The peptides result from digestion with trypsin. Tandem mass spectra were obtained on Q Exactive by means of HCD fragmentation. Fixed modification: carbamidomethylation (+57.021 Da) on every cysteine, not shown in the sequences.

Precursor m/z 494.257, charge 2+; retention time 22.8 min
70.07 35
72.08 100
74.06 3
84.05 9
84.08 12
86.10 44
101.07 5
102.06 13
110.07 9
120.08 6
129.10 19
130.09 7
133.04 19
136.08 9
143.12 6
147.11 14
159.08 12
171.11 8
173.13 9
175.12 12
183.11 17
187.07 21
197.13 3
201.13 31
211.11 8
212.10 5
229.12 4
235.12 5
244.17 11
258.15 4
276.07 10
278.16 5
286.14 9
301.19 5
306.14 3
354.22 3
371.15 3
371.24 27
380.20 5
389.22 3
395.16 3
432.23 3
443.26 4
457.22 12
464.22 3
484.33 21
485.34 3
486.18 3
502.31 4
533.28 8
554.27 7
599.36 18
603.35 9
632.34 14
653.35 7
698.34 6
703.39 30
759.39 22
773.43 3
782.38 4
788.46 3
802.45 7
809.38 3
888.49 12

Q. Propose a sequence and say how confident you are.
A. EVCDLPVR
Certainty: high, 98%

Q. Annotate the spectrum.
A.
70.07 → Imm-P
72.08 → Imm-V
84.05 → Imm-E-H2O
86.10 → Imm-L/I
102.06 → a1+
133.04 → Imm-C(cam)
175.12 → y1+
197.13 → internal PV
201.13 → a2+
211.11 → b2-H2O+
229.12 → b2+
276.07 → internal CD
354.22 → y3-NH3+
371.15 → b3-H2O+
371.24 → y3+
380.20 → y6++
484.33 → y4+
486.18 → b4-H2O+
599.36 → y5+
759.39 → y6+